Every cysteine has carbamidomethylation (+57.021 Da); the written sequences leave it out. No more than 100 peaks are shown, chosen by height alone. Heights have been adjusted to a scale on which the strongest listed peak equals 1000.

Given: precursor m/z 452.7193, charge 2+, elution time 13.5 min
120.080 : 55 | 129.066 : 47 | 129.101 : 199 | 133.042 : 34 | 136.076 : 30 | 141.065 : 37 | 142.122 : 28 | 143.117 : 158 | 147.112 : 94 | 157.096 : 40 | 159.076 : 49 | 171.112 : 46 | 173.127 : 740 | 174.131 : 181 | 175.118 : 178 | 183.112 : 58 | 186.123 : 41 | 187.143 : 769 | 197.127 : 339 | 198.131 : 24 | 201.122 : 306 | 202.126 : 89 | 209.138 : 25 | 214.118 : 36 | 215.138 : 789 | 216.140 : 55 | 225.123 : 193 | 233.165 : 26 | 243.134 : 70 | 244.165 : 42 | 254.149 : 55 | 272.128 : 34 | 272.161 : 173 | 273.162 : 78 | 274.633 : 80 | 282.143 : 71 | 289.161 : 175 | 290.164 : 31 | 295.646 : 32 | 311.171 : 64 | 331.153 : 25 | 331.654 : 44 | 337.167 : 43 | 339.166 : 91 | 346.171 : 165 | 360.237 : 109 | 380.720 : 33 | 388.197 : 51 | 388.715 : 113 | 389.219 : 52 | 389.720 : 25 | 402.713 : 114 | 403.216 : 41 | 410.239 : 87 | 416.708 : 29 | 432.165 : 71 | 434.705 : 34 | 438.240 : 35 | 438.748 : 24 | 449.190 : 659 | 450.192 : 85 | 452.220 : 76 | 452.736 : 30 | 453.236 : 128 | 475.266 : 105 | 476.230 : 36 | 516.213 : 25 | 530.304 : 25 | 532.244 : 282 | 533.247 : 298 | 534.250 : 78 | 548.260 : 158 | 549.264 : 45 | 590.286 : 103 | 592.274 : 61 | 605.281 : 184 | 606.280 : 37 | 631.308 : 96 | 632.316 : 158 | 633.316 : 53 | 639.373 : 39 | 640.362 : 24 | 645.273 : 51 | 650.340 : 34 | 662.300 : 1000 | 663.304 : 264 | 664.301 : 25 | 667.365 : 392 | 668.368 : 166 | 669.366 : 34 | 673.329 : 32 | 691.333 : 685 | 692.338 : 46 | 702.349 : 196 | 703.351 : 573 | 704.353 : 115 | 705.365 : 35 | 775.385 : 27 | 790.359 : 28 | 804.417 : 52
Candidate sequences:
1) ELGGVCNR, secure
Molecular formula: C35H61N13O13S | Theoretical neutral mass: 903.4233 Da | Precursor error: +0.9 ppm | Backbone bonds with an ion: 7 of 7
Peak labels: y(6) 662.300, a(2) 215.138, y(3) 449.190, y(6) isotope 663.304, b(2)-H2O 225.123, y(5) 605.281, y(1) 175.118, y(2) 289.161, a(3) 272.161, y(4) 548.260, b(4)-H2O 339.166, y(3) isotope 450.192, y(4)²⁺ 274.633, a(3) isotope 273.162, b(3)-H2O 282.143, y(3)-NH3 432.165, b(2) 243.134, a(2) isotope 216.140, y(6)-NH3 645.273, y(7)²⁺ 388.197, y(4) isotope 549.264, y(6)²⁺ 331.654, y(5) isotope 606.280, int(GGV) 214.118, imm. C(cam) 133.042, y(2) isotope 290.164, y(7) 775.385

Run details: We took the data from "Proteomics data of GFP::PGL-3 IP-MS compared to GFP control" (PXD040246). Sample organism: Caenorhabditis elegans. Recorded for this sample: material: embryos; treatment: heat stress (26 °C); extract: GFP-Trap immunoprecipitation. Peptides were generated by digestion with trypsin. Run on Orbitrap Exploris 480, fragmented with HCD.